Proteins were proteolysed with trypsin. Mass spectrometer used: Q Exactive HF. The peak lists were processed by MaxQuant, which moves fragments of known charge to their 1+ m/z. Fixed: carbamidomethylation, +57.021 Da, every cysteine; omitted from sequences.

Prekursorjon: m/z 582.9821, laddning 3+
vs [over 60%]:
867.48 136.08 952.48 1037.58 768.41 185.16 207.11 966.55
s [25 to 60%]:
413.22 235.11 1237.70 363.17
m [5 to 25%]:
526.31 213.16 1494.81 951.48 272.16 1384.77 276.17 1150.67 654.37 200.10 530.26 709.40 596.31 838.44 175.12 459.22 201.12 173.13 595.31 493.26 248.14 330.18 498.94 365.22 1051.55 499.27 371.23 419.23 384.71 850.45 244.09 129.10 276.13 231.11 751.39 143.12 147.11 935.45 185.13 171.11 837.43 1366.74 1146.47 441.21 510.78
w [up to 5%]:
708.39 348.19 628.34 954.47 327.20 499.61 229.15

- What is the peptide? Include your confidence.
  YAQFSLAVVNQIHTR
ID confidence: near certain

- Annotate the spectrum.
  136.08 is Y immonium, 143.12 is int AV-CO, 171.11 is int AV, 173.13 is int SL-CO, 175.12 is y1+, 185.13 is int LA, 200.10 is int AQ, 201.12 is int SL, 235.11 is b2+, 248.14 is int QF-CO, 272.16 is int SLA, 276.13 is int QF, 276.17 is y2+, 330.18 is int FSL-H2O, 348.19 is int FSL, 363.17 is b3+, 371.23 is int SLAV, 384.71 is y6++, 413.22 is y3+, 419.23 is int FSLA, 510.78 is y9-NH3++, 526.31 is y4+, 654.37 is y5+, 751.39 is y6-NH3+, 768.41 is y6+, 850.45 is y7-NH3+, 867.48 is y7+, 966.55 is y8+, 1037.58 is y9+, 1150.67 is y10+, 1237.70 is y11+, 1384.77 is y12+, 1494.81 is y13-H2O+

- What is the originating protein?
  Ubiquitin C-terminal hydrolase 12 (UBP12, Q9FPT1), residues 117 to 131 (not unique: other genes encoding it, 2).

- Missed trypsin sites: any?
  There are none.